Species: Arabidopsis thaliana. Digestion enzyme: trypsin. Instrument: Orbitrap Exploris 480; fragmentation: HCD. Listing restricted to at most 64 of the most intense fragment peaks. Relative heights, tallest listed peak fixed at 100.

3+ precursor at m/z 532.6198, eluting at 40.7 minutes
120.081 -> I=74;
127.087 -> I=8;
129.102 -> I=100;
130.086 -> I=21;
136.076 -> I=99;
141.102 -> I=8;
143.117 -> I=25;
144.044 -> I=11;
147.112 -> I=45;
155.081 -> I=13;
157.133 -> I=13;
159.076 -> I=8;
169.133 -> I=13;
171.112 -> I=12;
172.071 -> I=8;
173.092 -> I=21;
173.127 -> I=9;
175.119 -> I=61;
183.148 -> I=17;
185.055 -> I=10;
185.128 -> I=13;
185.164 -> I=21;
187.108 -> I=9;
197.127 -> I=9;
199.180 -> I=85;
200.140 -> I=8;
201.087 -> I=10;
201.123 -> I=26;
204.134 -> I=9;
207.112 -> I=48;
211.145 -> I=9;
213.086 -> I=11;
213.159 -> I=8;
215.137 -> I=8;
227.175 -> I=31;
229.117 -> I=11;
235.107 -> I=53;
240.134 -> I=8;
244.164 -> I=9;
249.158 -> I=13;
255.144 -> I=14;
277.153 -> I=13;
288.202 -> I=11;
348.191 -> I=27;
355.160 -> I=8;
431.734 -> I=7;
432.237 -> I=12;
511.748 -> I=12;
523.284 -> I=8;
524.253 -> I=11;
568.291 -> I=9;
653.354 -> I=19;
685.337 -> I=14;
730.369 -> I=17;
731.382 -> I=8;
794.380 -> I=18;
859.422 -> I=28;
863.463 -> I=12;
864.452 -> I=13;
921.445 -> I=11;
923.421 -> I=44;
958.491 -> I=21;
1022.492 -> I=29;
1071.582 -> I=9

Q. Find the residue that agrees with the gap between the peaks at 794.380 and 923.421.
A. Gap 129.041: glutamate (E), residue mass 129.043.

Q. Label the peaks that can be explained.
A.
- y1, 175.119
- y6, 794.380
- y7, 923.421
- y8, 1022.492
- y8(2+), 511.748
- y9(2+), 568.291
- y11(2+), 685.337
- b2, 227.175
- y7-64, 859.422
- y8-64, 958.491
- y9-64, 1071.582
- a2, 199.180
- internal-LAY, 348.191
- imm(Y), 136.076

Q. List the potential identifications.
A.
1. LLAYLVETEM(ox)NKR | 99%

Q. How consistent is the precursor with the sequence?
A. The theoretical value, m/z 532.6202, yields a relative error of -0.8 ppm.

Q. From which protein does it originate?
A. Pyrophosphate--fructose 6-phosphate 1-phosphotransferase subunit alpha 1 (PFP-ALPHA1, Q9SYP2), residues 398 to 410; the same sequence is also encoded elsewhere (other genes: 2).